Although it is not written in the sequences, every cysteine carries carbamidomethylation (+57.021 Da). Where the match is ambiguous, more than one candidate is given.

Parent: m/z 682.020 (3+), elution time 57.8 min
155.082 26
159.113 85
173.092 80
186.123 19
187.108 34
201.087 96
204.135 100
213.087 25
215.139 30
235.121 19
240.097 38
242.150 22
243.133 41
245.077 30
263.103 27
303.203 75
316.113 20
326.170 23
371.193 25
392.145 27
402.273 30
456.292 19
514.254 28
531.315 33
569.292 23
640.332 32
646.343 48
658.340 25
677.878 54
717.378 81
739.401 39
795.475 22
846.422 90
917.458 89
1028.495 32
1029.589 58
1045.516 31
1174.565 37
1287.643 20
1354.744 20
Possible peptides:
1. AETTLAAVLEQAEADEVVGK	99%
Mods: none
Molecular formula: C87H146N22O34
Monoisotopic mass: 2043.0372 Da
Intensity explained: 73%
Protein match: Integration host factor-like protein (Partial) putative coiled-coil domain (FRAAL5232, Q0RF83)
Neutral mass: 2043.038 Da
Peak assignments:
155.082 26 unknown
159.113 85 unknown
173.092 80 a2
186.123 19 y2-H2O
187.108 34 y2-NH3
201.087 96 b2
204.135 100 y2
213.087 25 unknown
215.139 30 internal TL
235.121 19 unknown
240.097 38 unknown
242.150 22 internal AAV
243.133 41 internal LE
245.077 30 internal DE
263.103 27 unknown
303.203 75 y3
316.113 20 internal EAD
326.170 23 unknown
371.193 25 internal LEQ
392.145 27 unknown
402.273 30 y4
456.292 19 unknown
514.254 28 y10-H2O^2
531.315 33 y5
569.292 23 b6-H2O
640.332 32 b7-H2O
646.343 48 y6
658.340 25 b7
677.878 54 unknown
717.378 81 y7
739.401 39 b8-H2O
795.475 22 unknown
846.422 90 y8
917.458 89 y9
1028.495 32 y10-NH3
1029.589 58 unknown
1045.516 31 y10
1174.565 37 y11
1287.643 20 y12
1354.744 20 unknown

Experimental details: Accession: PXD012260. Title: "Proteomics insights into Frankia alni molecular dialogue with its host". Sample organism: Frankia alni ACN14a. Sample details: strain: ACN14a. Enzyme used for proteolysis: trypsin. Data were collected on Q Exactive.